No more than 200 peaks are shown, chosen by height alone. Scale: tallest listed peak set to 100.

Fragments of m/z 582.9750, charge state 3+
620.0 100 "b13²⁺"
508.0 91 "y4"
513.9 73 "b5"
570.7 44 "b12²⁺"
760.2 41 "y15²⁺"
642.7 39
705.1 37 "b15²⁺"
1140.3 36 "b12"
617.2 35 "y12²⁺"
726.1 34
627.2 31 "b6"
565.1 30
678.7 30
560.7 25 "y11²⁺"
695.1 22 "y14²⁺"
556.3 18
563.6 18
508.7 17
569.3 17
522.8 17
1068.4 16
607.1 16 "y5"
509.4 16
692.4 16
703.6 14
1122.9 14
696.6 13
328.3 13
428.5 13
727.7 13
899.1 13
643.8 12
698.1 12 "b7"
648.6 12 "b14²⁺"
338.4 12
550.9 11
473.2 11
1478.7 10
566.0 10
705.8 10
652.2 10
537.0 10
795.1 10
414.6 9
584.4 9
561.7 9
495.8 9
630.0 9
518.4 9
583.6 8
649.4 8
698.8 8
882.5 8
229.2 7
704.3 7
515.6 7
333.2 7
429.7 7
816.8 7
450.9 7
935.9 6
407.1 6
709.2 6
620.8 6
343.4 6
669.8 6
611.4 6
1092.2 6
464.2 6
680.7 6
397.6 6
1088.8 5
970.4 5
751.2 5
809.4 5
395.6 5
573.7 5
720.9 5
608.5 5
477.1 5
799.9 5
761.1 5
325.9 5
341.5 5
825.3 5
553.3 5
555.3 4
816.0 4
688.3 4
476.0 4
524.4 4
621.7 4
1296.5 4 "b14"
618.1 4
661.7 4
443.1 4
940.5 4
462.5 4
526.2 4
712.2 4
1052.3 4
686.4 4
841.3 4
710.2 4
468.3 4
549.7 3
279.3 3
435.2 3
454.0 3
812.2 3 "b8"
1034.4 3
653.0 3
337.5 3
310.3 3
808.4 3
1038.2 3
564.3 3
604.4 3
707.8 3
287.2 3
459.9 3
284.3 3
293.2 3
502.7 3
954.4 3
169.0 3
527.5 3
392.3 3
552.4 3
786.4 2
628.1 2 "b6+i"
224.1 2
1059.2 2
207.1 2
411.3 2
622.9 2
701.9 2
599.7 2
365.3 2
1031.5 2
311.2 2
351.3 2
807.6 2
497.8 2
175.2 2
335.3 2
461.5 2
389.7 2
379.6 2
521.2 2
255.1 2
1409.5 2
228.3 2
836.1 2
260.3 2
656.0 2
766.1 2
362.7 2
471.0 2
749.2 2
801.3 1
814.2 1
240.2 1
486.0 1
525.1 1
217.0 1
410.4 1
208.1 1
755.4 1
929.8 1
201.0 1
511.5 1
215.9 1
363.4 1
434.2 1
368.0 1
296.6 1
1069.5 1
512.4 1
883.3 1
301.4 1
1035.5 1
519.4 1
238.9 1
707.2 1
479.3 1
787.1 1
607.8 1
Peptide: DLEGVIANGAEAVGLYR (high)
Modified residues: none
Formula: C76H123N21O26
Error: +4.8 ppm
Explained intensity: 38%
Bond coverage: 10 of 16
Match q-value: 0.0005
Protein's organism: Trichococcus patagoniensis

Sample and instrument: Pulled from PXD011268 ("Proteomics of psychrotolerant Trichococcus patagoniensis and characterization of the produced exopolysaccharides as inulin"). Sample organism: Trichococcus patagoniensis. Conditions of this sample: strain: DSM 18806T; material: cells; treatment: growth at 30 °C; extract: French press lysate, in-gel tryptic digest; fraction: gel slice a. Enzymatic digestion was performed using trypsin. Precursors were fragmented using CID; instrument: LTQ Orbitrap. Fragment masses are of low resolution, good to about 0.5 m/z.